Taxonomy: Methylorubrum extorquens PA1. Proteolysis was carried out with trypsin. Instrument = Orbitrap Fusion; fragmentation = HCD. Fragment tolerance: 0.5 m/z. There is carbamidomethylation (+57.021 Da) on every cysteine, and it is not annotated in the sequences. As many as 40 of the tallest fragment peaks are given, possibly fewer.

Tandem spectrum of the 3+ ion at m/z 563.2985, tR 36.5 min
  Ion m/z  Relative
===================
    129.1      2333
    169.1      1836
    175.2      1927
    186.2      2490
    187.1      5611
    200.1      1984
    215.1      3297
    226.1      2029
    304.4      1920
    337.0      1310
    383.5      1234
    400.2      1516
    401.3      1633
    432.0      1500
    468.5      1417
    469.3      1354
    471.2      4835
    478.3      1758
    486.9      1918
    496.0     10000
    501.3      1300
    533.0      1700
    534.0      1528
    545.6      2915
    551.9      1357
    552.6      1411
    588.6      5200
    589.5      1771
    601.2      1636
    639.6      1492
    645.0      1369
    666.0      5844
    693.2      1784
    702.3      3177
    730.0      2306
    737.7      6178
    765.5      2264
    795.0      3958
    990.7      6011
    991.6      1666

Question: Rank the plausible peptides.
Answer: VDANIGQPQVAYREK (99%)

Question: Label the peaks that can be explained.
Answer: 129.1 = y1-H2O; 187.1 = a2; 215.1 = b2; 383.5 = y6(2+); 400.2 = b4; 432.0 = y3; 468.5 = y12(3+); 486.9 = y8-H2O(2+); 496.0 = y8(2+); 588.6 = y10(2+); 645.0 = y11(2+); 702.3 = y12(2+); 737.7 = y13(2+); 765.5 = y6; 795.0 = y14(2+); 990.7 = y8; 991.6 = y8+i

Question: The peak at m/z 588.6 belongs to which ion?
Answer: m/z 588.6 corresponds to y10(2+), i.e. the last 10 residues (GQPQVAYREK), charge 2+.

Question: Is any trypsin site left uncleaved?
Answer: 1 left uncut: after R13.